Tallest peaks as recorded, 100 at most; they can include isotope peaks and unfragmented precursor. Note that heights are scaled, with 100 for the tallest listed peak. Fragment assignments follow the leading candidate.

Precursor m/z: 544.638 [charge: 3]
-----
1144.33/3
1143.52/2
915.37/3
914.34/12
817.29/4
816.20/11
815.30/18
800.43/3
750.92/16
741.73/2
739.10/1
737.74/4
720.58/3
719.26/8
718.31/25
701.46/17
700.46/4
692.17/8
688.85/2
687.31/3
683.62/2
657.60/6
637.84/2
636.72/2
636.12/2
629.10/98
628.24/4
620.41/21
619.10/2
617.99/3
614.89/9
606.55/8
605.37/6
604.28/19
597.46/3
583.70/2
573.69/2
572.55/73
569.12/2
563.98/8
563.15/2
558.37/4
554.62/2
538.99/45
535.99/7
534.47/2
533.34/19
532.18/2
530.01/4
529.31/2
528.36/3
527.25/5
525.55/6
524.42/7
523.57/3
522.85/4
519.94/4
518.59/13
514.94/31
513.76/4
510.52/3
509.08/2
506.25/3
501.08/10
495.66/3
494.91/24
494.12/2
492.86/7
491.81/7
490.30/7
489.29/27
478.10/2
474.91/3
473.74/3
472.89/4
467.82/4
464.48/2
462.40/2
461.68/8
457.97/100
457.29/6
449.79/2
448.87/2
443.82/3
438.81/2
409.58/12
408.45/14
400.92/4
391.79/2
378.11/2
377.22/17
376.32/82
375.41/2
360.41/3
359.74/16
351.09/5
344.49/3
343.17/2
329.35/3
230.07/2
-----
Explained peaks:
359.74  y4(2+)
376.32  y1
377.22  y1 isotope
408.45  b5(2+)
457.97  b6(2+)
489.29  y2
490.30  y2 isotope
514.94  b7(2+)
572.55  b8(2+)
604.28  y3
605.37  y3 isotope
629.10  b9(2+)
687.31  b4
718.31  y4
719.26  y4 isotope
815.30  b5
816.20  b5 isotope
914.34  b6
915.37  b6 isotope
1143.52  b8
Candidate: (+229.16)-QAEEQVNDLK(+229.16) 99%
Mods: a TMT 6/10/11-plex tag on the N-terminus and a TMT 6/10/11-plex tag on K10 | Elemental formula: C64[13C]8H120N16[15N]2O24 | Explained intensity: 57%

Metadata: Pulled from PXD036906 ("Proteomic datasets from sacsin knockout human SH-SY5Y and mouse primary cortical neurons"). This one is from Mus musculus. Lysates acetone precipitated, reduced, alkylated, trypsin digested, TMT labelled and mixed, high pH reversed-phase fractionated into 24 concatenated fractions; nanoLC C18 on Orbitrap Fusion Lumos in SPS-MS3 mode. Digest: trypsin. The spectra were recorded with CID fragmentation. The fragment scans are low resolution (about ±0.5 m/z).